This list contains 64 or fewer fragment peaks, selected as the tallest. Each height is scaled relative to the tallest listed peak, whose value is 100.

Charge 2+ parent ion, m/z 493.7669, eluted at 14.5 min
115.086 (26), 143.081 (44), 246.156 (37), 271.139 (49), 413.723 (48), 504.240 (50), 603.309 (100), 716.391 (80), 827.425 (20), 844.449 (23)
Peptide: AAQLVEEAR - 99%
Mods: none; Precursor mass error: -0.0 ppm; Intensity explained: 100%; Bonds covered: 5 of 8; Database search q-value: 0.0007; Stretches of unproven order: A8-R9
Peak identities:
115.086 26 a2
143.081 44 b2
246.156 37 y2
271.139 49 b3
413.723 48 y7-H2O++
504.240 50 y4
603.309 100 y5
716.391 80 y6
827.425 20 y7-NH3
844.449 23 y7

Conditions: Enzyme: trypsin. The experiment used Orbitrap Astral as its mass spectrometer.